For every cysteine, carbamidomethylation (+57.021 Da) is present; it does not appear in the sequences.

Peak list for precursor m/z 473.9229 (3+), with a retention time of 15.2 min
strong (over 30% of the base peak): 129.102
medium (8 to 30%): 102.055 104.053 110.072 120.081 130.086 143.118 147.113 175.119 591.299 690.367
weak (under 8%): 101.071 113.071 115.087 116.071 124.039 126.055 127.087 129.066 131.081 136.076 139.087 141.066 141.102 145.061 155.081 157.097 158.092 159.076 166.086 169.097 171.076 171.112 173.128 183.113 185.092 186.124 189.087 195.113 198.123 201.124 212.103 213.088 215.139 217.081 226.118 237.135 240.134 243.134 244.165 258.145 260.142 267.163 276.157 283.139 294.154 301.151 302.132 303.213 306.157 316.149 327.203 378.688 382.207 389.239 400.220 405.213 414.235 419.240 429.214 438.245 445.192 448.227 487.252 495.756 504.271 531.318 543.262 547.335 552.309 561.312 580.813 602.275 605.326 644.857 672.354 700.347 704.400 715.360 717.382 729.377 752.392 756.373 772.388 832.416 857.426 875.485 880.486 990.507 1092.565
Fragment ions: y1 +K = 147.113, y2 +E = 276.157, y3 +L = 389.239, y4 +D = 504.271, y5 +S = 591.299, y6 +V = 690.367, y8 +GK = 875.485, y8 2+ = 438.245, y9 +N(+0.98) = 990.507, y9 2+ = 495.756, y10 2+ +L = 552.309, y11 2+ +G = 580.813, y12 2+ +K = 644.857, b2 +MK = 260.142, y1-H2O = 129.102, y1-NH3 = 130.086, y2-H2O = 258.145, y6-H2O = 672.354, y9-NH3 2+ = 487.252, int. N(+0.98)GK = 301.151, int. SDL = 316.149, int. N(+0.98)GKV = 400.220, int. KGLN(+0.98) = 414.235, int. SDLE = 445.192, immonium E = 102.055, immonium M = 104.053
Ranked matches:
* MKGLN(+0.98)GKVSDLEK (confidence 99%)
Modified residues: deamidation on N5
Elemental formula: C60H106N16O21S
Mass error: +2.1 ppm
Intensity explained: 51%
Bond coverage: 11 of 12
Protein match: Spectrin alpha chain, non-erythrocytic 1 (SPTAN1, Q13813)
Taxon: Homo sapiens
Precursor neutral mass: 1418.747 Da

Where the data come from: Species sampled: Homo sapiens. Sample details: material: peripheral blood mononuclear cells; treatment: inflammatory stimulation; extract: nuclear proteins; method: Q Exactive LC-MS/MS. Protease: trypsin. For these spectra the fragmentation method was HCD.